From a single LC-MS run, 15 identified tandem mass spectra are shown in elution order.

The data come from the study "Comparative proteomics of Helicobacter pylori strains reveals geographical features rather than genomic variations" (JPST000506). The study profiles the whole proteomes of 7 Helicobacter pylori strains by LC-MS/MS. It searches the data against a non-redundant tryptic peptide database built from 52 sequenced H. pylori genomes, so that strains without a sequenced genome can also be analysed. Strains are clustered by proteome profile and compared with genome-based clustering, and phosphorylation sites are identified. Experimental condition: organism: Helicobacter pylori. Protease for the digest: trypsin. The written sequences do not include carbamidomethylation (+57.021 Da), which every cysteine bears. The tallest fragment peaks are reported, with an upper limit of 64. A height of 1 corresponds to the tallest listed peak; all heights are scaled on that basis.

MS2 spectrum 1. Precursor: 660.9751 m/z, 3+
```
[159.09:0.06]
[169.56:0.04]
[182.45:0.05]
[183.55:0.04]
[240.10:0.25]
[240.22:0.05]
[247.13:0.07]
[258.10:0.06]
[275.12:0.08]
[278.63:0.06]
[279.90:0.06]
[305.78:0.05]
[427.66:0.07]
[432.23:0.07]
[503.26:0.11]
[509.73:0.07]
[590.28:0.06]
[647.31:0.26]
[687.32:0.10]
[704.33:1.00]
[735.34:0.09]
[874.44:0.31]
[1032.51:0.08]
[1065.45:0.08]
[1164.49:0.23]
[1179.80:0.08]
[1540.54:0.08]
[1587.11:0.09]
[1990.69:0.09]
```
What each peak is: {"y4": 432.23, "y5": 503.26, "y6": 590.28, "y7": 647.31, "y8": 704.33, "y10": 874.44, "y12": 1032.51, "b10": 1164.49, "y8-NH3": 687.32, "imm. W": 159.09}
Likeliest peptide: KWTEM[Oxidation]EQSAGLGGSAGNNK
Assignment confidence: strong, 90%
Species: Helicobacter pylori | Neutral mass: 1979.903 Da

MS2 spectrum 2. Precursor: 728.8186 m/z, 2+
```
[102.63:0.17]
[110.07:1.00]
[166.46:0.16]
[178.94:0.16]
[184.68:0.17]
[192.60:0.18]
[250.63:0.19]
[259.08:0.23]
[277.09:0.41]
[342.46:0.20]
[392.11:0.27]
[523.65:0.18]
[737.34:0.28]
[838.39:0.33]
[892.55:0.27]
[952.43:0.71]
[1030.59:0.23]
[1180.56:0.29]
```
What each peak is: {"y7": 737.34, "y8": 838.39, "y9": 952.43, "y11": 1180.56, "b2": 277.09, "b3": 392.11, "b2-H2O": 259.08}
Likeliest peptide: M[Oxidation]EDLNTSTMEAAK
Assignment confidence: strong, 90%
Species: Helicobacter pylori | Neutral mass: 1455.623 Da

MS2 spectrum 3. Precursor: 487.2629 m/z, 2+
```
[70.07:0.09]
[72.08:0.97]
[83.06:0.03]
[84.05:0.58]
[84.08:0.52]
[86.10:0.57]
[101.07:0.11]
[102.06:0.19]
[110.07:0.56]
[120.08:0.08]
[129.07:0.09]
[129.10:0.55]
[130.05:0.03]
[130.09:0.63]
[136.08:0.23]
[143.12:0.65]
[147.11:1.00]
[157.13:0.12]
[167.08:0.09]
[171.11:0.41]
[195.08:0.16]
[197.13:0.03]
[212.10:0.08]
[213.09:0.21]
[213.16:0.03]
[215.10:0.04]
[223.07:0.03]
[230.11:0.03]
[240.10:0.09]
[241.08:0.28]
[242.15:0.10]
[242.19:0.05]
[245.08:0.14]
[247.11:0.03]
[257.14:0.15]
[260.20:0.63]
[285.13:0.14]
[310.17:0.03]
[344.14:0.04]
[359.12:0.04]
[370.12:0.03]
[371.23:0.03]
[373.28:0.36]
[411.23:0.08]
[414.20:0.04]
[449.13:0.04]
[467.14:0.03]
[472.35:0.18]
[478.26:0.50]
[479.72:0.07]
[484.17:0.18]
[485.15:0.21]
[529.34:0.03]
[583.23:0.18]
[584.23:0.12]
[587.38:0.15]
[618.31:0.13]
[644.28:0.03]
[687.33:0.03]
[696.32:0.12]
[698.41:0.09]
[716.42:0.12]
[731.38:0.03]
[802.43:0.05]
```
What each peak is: {"y1": 147.11, "y2": 260.20, "y3": 373.28, "y4": 472.35, "y5": 587.38, "y6": 716.42, "y1-H2O": 129.10, "y1-NH3": 130.09, "y2-H2O": 242.19, "y6-H2O": 698.41, "b2-H2O": 240.10, "b2-NH3": 241.08, "b3-NH3": 370.12, "b4-H2O": 484.17, "b4-NH3": 485.15, "b5-H2O": 583.23, "b5-NH3": 584.23, "b6-H2O": 696.32, "a1": 101.07, "a2": 230.11, "parent-H2O++": 478.26, "internal VL": 213.16, "internal DV": 215.10, "internal ED": 245.08, "internal EDV": 344.14, "imm. V": 72.08, "imm. E-H2O": 84.05, "imm. K-NH3": 84.08, "imm. L/I": 86.10, "imm. E": 102.06}
Likeliest peptide: QEEDVLLK
Assignment confidence: very strong, 99%
Species: Helicobacter pylori | Neutral mass: 972.511 Da

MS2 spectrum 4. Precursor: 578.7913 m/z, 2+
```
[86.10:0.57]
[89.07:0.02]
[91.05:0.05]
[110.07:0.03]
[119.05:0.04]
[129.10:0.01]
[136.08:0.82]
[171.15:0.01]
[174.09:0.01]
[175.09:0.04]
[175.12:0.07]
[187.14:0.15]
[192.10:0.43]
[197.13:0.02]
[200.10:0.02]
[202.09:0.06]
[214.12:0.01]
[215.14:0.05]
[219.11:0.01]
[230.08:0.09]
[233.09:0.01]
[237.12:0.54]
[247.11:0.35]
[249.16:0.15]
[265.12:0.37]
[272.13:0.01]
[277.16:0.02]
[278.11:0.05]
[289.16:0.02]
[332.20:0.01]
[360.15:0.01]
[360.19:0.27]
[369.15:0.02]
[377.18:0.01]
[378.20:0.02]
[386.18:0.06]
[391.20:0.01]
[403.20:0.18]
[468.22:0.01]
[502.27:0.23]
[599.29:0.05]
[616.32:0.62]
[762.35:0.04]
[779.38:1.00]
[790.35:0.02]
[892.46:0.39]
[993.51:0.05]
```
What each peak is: {"y1": 175.12, "y2": 289.16, "y3": 403.20, "y4": 502.27, "y5": 616.32, "y6": 779.38, "y7": 892.46, "y8": 993.51, "b2": 265.12, "b3": 378.20, "y2-NH3": 272.13, "y3-NH3": 386.18, "y5-NH3": 599.29, "y6-NH3": 762.35, "b2-H2O": 247.11, "b3-H2O": 360.19, "a2": 237.12, "internal TI-CO": 187.14, "internal TI-H2O": 197.13, "internal NV": 214.12, "internal TI": 215.14, "internal IY-CO": 249.16, "internal IY": 277.16, "internal YN": 278.11, "internal YNV": 377.18, "imm. L/I": 86.10, "imm. Y": 136.08}
Likeliest peptide: YTIYNVNNR
Assignment confidence: very strong, 99%
Neutral mass: 1155.568 Da

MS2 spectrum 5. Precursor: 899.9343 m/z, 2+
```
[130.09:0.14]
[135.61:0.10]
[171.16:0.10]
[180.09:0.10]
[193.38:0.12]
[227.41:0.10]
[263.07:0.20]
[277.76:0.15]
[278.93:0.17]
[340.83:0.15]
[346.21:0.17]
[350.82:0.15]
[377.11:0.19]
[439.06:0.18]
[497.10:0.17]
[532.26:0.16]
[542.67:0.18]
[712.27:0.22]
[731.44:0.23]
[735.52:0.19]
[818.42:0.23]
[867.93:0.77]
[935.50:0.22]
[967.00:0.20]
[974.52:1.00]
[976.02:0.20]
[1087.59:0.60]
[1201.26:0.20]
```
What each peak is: {"y3": 346.21, "y7": 818.42, "y10": 1087.59, "b2": 263.07, "b3": 377.11, "b6": 712.27, "y1-NH3": 130.09, "parent-CH4SO++": 867.93}
Likeliest peptide: M[Oxidation]DNPTHLGVITEEQAK
Assignment confidence: strong, 90%
Neutral mass: 1797.854 Da

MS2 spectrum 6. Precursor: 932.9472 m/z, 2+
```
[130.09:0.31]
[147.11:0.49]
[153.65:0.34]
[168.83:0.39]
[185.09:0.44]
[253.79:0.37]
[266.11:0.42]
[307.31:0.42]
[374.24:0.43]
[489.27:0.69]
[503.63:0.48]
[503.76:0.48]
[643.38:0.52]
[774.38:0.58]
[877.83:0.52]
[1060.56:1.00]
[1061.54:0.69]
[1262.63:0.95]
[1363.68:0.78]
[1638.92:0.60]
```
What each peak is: {"y1": 147.11, "y3": 374.24, "y4": 489.27, "y10": 1060.56, "y12": 1262.63, "y13": 1363.68, "y1-NH3": 130.09}
Likeliest peptide: QTASNTDSSTAQAIDNLK
Assignment confidence: strong, 90%
Neutral mass: 1863.880 Da

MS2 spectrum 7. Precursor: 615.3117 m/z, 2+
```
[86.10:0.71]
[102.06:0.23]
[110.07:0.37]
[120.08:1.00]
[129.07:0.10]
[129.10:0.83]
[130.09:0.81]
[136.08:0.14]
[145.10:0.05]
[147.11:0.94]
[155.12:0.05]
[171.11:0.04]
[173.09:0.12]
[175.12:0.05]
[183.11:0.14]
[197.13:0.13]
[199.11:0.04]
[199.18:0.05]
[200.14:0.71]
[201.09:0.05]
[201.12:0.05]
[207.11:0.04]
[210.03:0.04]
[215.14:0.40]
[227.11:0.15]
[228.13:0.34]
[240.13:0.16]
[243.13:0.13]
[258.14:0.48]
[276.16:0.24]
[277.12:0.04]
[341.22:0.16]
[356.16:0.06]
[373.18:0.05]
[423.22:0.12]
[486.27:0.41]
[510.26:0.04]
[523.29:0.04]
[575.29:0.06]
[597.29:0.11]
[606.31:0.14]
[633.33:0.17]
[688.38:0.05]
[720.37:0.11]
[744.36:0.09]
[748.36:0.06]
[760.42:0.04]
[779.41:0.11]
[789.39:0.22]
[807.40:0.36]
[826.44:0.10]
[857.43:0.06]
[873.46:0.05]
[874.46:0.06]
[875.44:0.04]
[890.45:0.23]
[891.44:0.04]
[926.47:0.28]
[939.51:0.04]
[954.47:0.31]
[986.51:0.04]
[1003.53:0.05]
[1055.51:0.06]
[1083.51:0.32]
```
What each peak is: {"y1": 147.11, "y2": 276.16, "y3": 423.22, "y4": 510.26, "y5": 597.29, "y6": 744.36, "y7": 857.43, "b3": 373.18, "b4": 486.27, "b5": 633.33, "b6": 720.37, "b7": 807.40, "b8": 954.47, "b9": 1083.51, "y1-H2O": 129.10, "y1-NH3": 130.09, "y2-H2O": 258.14, "b2-NH3": 227.11, "b3-NH3": 356.16, "b7-H2O": 789.39, "a8": 926.47, "parent-H2O++": 606.31, "internal EI-CO": 215.14, "internal EI": 243.13, "internal FE": 277.12, "imm. L/I": 86.10, "imm. E": 102.06, "imm. F": 120.08}
Likeliest peptide: SREIFSSFEK
Assignment confidence: very strong, 99%
Neutral mass: 1228.609 Da

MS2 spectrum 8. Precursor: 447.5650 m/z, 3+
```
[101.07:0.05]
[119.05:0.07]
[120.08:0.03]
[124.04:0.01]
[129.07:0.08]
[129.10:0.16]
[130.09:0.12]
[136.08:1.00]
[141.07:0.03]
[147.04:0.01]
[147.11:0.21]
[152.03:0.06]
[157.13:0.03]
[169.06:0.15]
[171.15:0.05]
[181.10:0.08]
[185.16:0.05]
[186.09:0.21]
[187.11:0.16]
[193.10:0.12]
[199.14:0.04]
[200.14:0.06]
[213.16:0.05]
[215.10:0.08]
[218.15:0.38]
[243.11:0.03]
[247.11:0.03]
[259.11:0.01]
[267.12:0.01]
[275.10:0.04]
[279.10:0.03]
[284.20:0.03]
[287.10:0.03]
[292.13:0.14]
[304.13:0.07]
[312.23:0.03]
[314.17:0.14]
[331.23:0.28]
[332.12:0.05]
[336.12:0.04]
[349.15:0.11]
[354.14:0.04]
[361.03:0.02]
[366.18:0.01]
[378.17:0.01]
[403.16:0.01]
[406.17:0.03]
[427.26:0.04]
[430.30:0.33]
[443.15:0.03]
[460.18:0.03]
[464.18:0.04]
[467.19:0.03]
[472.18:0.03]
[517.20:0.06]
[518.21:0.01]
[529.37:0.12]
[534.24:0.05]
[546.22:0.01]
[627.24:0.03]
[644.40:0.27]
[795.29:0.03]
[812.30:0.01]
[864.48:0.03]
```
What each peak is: {"y1": 147.11, "y2": 218.15, "y3": 331.23, "y4": 430.30, "y5": 529.37, "y6": 644.40, "y8": 864.48, "b2": 186.09, "b3": 349.15, "y1-H2O": 129.10, "y1-NH3": 130.09, "y2-H2O": 200.14, "b2-NH3": 169.06, "b3-NH3": 332.12, "b4-NH3": 460.18, "b5-NH3": 517.20, "b7-NH3": 795.29, "internal VV-CO": 171.15, "internal VI-CO": 185.16, "internal DV-CO": 187.11, "internal VV": 199.14, "internal VI": 213.16, "internal DV": 215.10, "internal YD": 279.10, "internal VIA": 284.20, "internal QY": 292.13, "internal VVI": 312.23, "internal DVV": 314.17, "internal GYD": 336.12, "internal DVVI": 427.26, "internal QGYD": 464.18, "imm. Q": 101.07, "imm. Y": 136.08}
Likeliest peptide: GQYQGYDVVIAK
Assignment confidence: very strong, 99%
Species: Helicobacter pylori | Neutral mass: 1339.673 Da

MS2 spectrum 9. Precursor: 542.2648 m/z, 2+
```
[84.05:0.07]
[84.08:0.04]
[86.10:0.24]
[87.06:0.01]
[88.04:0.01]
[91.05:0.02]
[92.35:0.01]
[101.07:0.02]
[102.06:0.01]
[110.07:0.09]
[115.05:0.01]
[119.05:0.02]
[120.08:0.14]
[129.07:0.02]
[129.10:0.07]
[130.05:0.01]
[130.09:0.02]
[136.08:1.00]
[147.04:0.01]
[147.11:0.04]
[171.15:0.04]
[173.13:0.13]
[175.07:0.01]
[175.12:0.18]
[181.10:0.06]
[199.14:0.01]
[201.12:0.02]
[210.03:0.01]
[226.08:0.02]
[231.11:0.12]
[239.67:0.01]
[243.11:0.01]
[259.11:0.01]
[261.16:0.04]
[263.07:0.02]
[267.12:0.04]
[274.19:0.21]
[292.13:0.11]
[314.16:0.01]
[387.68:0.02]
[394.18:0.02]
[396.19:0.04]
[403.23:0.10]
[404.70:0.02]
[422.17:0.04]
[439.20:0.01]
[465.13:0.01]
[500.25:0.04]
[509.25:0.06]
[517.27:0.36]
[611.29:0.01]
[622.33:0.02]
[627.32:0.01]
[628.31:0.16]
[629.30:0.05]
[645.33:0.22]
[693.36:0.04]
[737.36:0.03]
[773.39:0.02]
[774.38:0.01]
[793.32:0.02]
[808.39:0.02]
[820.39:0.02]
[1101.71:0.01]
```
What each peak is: {"y1": 175.12, "y2": 274.19, "y3": 403.23, "y4": 517.27, "y5": 645.33, "y6": 808.39, "y6++": 404.70, "b3": 439.20, "y4-NH3": 500.25, "y5-H2O": 627.32, "y5-NH3": 628.31, "y5-H2O++": 314.16, "y6-NH3++": 396.19, "b2-NH3": 259.11, "b3-NH3": 422.17, "b6-NH3": 793.32, "a1": 101.07, "internal QN": 243.11, "internal YQ": 292.13, "imm. E-H2O": 84.05, "imm. N": 87.06, "imm. E": 102.06, "imm. F": 120.08, "imm. Y": 136.08}
Likeliest peptide: QFYQNEVR
Assignment confidence: very strong, 99%
Species: Helicobacter pylori | Neutral mass: 1082.515 Da

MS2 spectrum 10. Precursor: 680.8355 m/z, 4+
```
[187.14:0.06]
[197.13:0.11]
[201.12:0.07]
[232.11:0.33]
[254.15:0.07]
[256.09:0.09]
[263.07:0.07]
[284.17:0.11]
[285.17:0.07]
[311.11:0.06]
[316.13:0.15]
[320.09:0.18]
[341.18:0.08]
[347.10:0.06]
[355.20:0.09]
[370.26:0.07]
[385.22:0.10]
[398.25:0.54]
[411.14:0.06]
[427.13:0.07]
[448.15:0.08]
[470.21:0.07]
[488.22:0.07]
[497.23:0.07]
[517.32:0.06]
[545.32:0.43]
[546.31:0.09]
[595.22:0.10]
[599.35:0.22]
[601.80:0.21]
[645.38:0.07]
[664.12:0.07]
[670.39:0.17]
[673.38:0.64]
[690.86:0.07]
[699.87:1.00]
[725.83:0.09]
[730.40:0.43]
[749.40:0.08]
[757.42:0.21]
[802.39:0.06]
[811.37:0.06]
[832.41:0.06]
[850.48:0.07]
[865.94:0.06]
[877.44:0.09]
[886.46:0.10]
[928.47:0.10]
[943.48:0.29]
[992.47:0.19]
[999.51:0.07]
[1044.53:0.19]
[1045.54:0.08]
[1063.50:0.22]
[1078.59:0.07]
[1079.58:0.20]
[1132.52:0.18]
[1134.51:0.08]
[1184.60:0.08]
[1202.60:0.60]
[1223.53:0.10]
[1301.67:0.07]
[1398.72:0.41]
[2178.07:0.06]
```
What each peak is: {"y2": 284.17, "y3": 385.22, "y5": 599.35, "y6": 670.39, "y7": 757.42, "y8": 886.46, "y9": 943.48, "y10": 1044.53, "y12": 1202.60, "y12++": 601.80, "y13": 1301.67, "y14": 1398.72, "y14++": 699.87, "y15++": 749.40, "b2": 285.17, "b3": 398.25, "b4": 545.32, "b5": 673.38, "b6": 730.40, "b7": 877.44, "b8": 992.47, "b9": 1063.50, "b10": 1223.53, "y12-H2O": 1184.60, "y14-H2O++": 690.86, "b8-CH4SO": 928.47, "b8-NH3++": 488.22, "b9-CH4SO": 999.51, "a3": 370.26, "a4": 517.32, "a5": 645.38, "internal VP": 197.13, "internal PVG": 254.15, "internal M[Oxidation]D": 263.07, "internal GM[Oxidation]D": 320.09, "internal DAC": 347.10, "internal PVGT": 355.20, "internal QGM[Oxidation]D": 448.15}
Likeliest peptide: RQIFQGM[Oxidation]DACVPVGTTGESATLTHK
Assignment confidence: very strong, 99%
Species: Helicobacter pylori | Neutral mass: 2719.313 Da

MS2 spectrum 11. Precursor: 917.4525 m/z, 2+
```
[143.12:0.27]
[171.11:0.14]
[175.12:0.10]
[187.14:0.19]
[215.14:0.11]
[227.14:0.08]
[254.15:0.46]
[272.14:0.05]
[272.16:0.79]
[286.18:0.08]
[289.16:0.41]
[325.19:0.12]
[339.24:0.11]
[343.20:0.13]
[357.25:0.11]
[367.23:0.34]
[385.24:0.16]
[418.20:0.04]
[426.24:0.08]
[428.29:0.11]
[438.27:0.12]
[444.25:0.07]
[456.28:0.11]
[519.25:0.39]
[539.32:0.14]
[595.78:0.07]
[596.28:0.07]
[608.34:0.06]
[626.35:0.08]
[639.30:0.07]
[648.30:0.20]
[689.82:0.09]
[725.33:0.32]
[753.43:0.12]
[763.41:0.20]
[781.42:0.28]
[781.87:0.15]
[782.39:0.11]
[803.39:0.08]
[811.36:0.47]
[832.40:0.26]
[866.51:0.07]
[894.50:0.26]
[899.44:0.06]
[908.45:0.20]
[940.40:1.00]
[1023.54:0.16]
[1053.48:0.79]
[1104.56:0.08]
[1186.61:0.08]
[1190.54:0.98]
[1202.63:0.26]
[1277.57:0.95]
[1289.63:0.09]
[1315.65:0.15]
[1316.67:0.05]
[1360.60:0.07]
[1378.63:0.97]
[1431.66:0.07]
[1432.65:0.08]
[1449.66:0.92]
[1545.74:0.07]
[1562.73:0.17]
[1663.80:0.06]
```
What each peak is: {"y1": 175.12, "y2": 289.16, "y3": 418.20, "y4": 519.25, "y5": 648.30, "y6": 811.36, "y7": 940.40, "y8": 1053.48, "y9": 1190.54, "y9++": 595.78, "y10": 1277.57, "y10++": 639.30, "y11": 1378.63, "y11++": 689.82, "y12": 1449.66, "y12++": 725.33, "y13++": 781.87, "y14": 1663.80, "y14++": 832.40, "b2": 171.11, "b3": 272.16, "b4": 385.24, "b5": 456.28, "b8": 781.42, "b9": 894.50, "b10": 1023.54, "b11": 1186.61, "b12": 1315.65, "b14": 1545.74, "y2-NH3": 272.14, "y11-H2O": 1360.60, "y12-H2O": 1431.66, "b3-H2O": 254.15, "b4-H2O": 367.23, "b5-H2O": 438.27, "b6-H2O": 539.32, "b7-H2O": 626.35, "b8-H2O": 763.41, "a2": 143.12, "a4": 357.25, "a5": 428.29, "a9": 866.51, "parent-H2O++": 908.45, "internal IT-CO": 187.14, "internal IT": 215.14, "internal TIA": 286.18, "y9++ isotope": 596.28, "y12-H2O isotope": 1432.65}
Likeliest peptide: GITIATSHIEYETENR
Assignment confidence: very strong, 99%
Species: Helicobacter pylori | Neutral mass: 1832.890 Da

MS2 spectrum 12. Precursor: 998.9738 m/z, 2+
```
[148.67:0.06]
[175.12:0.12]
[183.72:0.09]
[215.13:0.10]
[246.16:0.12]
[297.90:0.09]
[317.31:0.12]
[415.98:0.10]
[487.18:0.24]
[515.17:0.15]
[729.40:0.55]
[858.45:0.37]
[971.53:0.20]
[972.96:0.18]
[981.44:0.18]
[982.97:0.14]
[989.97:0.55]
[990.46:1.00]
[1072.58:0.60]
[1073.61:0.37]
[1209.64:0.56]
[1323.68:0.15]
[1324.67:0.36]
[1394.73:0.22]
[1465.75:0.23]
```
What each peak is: {"y1": 175.12, "y2": 246.16, "y7": 729.40, "y8": 858.45, "y9": 971.53, "y10": 1072.58, "y11": 1209.64, "y12": 1323.68, "y13": 1394.73, "y14": 1465.75, "b4-NH3": 515.17, "parent-H2O++": 989.97, "parent-NH3++": 990.46}
Likeliest peptide: QCGWAANHTLEGAQNLAR
Assignment confidence: very strong, 99%
Species: Helicobacter pylori | Neutral mass: 1995.933 Da

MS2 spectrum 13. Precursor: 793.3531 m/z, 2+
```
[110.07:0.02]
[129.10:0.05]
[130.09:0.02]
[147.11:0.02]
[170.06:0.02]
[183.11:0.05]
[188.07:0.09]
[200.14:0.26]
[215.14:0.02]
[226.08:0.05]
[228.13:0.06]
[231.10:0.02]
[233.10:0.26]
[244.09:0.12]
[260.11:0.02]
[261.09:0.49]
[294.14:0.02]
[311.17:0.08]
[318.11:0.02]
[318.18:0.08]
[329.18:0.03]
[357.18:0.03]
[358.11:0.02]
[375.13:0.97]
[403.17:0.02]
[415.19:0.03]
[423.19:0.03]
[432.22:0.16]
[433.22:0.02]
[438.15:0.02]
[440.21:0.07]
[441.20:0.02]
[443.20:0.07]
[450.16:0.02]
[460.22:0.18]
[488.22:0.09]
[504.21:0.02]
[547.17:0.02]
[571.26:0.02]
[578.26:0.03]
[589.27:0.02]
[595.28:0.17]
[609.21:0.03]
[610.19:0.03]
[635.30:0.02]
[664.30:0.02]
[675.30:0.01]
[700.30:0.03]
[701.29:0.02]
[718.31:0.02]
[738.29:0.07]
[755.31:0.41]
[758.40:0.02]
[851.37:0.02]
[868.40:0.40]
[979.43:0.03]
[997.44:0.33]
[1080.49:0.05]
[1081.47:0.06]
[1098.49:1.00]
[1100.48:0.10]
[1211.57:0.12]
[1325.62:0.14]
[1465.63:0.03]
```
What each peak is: {"y1": 147.11, "y3": 318.18, "y4": 432.22, "y5": 595.28, "y6": 755.31, "y7": 868.40, "y8": 997.44, "y9": 1098.49, "y10": 1211.57, "y11": 1325.62, "b2": 261.09, "b3": 375.13, "b4": 488.22, "b5": 589.27, "b6": 718.31, "y1-H2O": 129.10, "y1-NH3": 130.09, "y4-NH3": 415.19, "y5-NH3": 578.26, "y6-NH3": 738.29, "y7-NH3": 851.37, "y8-H2O": 979.43, "y9-H2O": 1080.49, "y9-NH3": 1081.47, "b3-NH3": 358.11, "a2": 233.10, "a4": 460.22, "internal NI-CO": 200.14, "internal IT": 215.14, "internal EN-H2O": 226.08, "internal NI": 228.13, "internal TE": 231.10, "internal EN": 244.09, "internal NIT-H2O": 311.17, "internal NIT": 329.18, "internal ENI": 357.18, "internal EIC": 403.17, "internal CYN": 438.15, "internal TEIC": 504.21}
Likeliest peptide: MENITEICYNGNK
Assignment confidence: very strong, 99%
Neutral mass: 1584.692 Da

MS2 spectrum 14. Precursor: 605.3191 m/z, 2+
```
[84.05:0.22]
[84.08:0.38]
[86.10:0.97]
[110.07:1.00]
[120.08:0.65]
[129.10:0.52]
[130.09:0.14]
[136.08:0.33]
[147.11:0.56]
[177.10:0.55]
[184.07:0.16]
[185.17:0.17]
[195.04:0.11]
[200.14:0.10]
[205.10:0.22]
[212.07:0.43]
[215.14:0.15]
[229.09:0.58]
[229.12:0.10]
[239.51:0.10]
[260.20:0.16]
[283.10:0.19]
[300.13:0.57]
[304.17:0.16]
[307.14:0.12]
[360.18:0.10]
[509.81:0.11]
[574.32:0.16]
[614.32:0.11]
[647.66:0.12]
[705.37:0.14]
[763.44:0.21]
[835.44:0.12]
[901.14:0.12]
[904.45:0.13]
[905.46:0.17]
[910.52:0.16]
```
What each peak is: {"y1": 147.11, "y7": 763.44, "b2": 229.09, "b3": 300.13, "y1-H2O": 129.10, "y1-NH3": 130.09, "b2-NH3": 212.07, "b3-NH3": 283.10, "imm. K-NH3": 84.08, "imm. L/I": 86.10, "imm. F": 120.08}
Likeliest peptide: NNAFSGM[Oxidation]ILVK
Assignment confidence: strong, 90%
Neutral mass: 1208.624 Da

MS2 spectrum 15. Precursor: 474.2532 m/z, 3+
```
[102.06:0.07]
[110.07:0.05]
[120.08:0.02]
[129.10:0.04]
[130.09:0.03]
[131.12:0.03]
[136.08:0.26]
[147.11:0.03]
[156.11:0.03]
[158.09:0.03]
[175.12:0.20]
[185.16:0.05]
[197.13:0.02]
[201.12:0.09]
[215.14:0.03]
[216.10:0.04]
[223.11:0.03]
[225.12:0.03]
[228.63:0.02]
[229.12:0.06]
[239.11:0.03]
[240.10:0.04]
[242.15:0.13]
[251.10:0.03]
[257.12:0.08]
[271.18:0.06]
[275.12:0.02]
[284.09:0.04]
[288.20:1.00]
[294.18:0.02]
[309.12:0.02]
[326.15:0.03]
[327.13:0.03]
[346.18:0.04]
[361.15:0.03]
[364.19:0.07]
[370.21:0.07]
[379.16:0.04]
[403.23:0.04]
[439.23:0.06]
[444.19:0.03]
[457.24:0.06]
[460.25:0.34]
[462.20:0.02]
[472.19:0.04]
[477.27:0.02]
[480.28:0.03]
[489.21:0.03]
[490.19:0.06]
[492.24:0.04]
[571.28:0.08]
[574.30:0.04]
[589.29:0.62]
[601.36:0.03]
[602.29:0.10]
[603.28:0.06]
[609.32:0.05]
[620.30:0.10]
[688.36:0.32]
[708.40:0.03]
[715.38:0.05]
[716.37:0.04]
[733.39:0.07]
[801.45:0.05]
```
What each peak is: {"y1": 175.12, "y2": 288.20, "y3": 403.23, "y4": 460.25, "y5": 589.29, "y6": 688.36, "y7": 801.45, "b2": 242.15, "b3": 370.21, "b4": 457.24, "b5": 620.30, "b6": 733.39, "y1-NH3": 158.09, "y2-NH3": 271.18, "y5-H2O": 571.28, "b2-NH3": 225.12, "b4-H2O": 439.23, "b5-H2O": 602.29, "b5-NH3": 603.28, "b6-H2O": 715.38, "internal VE-CO": 201.12, "internal QS": 216.10, "internal SY-CO": 223.11, "internal VE": 229.12, "internal SY": 251.10, "internal QQ": 257.12, "internal SYL-H2O": 346.18, "internal QSY-H2O": 361.15, "internal SYL": 364.19, "internal QSY": 379.16, "internal QSYL": 492.24, "imm. E": 102.06, "imm. Y": 136.08}
Likeliest peptide: IQQSYLVEGDLR
Assignment confidence: very strong, 99%
Species: Helicobacter pylori | Neutral mass: 1419.738 Da